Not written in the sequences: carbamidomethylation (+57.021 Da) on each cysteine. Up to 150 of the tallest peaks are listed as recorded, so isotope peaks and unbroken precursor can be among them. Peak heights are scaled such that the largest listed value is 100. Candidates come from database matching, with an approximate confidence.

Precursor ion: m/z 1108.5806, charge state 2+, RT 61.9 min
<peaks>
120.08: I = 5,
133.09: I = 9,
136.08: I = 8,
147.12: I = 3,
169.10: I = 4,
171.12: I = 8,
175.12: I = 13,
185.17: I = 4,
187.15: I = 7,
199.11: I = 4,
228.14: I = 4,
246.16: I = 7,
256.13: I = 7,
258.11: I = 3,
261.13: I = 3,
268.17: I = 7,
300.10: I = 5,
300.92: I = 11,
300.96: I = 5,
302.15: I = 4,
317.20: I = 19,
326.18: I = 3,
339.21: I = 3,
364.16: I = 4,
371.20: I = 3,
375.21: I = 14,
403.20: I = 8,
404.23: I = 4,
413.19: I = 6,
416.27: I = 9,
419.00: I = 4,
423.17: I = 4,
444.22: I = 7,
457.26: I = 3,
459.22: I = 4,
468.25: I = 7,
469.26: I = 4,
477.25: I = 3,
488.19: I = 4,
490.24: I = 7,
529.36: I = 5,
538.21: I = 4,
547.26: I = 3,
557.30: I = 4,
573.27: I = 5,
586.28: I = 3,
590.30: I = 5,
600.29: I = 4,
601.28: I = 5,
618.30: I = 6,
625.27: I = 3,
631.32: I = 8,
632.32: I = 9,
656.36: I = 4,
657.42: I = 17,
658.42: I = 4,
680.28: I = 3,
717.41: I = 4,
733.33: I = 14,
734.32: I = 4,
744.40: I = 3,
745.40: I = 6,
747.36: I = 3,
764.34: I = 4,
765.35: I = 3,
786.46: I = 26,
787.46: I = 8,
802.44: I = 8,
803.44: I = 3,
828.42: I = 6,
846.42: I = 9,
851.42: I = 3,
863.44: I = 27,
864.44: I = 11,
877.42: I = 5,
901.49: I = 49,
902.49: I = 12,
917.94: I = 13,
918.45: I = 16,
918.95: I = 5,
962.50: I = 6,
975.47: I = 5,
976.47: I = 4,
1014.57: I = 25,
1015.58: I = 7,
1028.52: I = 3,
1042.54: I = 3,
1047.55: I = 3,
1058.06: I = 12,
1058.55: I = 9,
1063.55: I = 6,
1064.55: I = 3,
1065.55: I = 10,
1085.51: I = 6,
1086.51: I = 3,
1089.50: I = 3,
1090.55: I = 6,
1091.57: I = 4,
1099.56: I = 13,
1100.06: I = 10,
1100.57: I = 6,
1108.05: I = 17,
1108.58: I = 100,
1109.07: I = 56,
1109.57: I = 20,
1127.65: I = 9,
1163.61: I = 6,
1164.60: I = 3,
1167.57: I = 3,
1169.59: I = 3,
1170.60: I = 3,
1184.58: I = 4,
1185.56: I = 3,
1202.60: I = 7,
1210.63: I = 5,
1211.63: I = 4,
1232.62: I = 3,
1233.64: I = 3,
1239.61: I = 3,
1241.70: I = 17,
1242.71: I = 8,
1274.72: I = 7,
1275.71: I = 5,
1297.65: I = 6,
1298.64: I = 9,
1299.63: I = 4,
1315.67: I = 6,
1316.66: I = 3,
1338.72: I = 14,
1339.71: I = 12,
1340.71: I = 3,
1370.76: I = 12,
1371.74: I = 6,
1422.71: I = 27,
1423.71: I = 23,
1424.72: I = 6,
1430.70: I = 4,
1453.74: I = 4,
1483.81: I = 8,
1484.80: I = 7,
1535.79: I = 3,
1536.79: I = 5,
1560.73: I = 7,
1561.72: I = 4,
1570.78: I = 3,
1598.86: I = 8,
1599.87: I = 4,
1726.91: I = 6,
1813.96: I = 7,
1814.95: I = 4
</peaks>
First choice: TPGFSGADLENLLN(deam)EGALVAAR - high
Elemental formula: C96H154N26O34; Calculated mass: 2215.1121 Da; Mass error: +15.6 ppm; Share of listed intensity explained: 54%; Bonds covered: 20 of 21; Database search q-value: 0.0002; Stretches of unproven order: G16-A17
Annotated peaks: 120.08 -> imm. F | 171.12 -> a2 | 175.12 -> y1 | 199.11 -> b2 | 228.14 -> a3 | 246.16 -> y2 | 256.13 -> b3 | 258.11 -> internal EGA | 302.15 -> internal PGF | 317.20 -> y3 | 371.20 -> internal EGAL | 375.21 -> a4 | 403.20 -> b4 | 416.27 -> y4 | 490.24 -> b5 | 529.36 -> y5 | 547.26 -> b6 | 590.30 -> a7 | 600.29 -> b7-H2O | 618.30 -> b7 | 657.42 -> y7 | 658.42 -> y7 iso1 | 733.33 -> b8 | 734.32 -> b8 iso1 | 786.46 -> y8 | 787.46 -> y8 iso1 | 846.42 -> b9 | 901.49 -> y9 | 902.49 -> y9 iso1 | 975.47 -> b10 | 976.47 -> b10 iso1 | 1014.57 -> y10 | 1015.58 -> y10 iso1 | 1058.06 -> y21 2+ | 1058.55 -> y21 2+ iso1 | 1089.50 -> b11 | 1099.56 -> prec-H2O 2+ | 1100.06 -> prec-H2O 2+ iso1 | 1100.57 -> prec-H2O 2+ iso2 | 1108.58 -> prec 2+ | 1109.07 -> prec 2+ iso1 | 1109.57 -> prec 2+ iso2 | 1127.65 -> y11 | 1184.58 -> b12-H2O | 1185.56 -> b12-NH3 | 1202.60 -> b12 | 1241.70 -> y12 | 1242.71 -> y12 iso1 | 1297.65 -> b13-H2O | 1298.64 -> b13-NH3 | 1315.67 -> b13 | 1370.76 -> y13 | 1430.70 -> b14 | 1598.86 -> y15 | 1599.87 -> y15 iso1 | 1726.91 -> y17 | 1813.96 -> y18

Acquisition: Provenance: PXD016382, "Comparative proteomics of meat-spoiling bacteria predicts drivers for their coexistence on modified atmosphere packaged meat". Sample conditions: material: bacterial cells; medium: meat simulation medium; time: exponential growth phase. Proteolysis was carried out with trypsin. For these measurements the instrument was Q Exactive HF-X and fragmentation was done by HCD.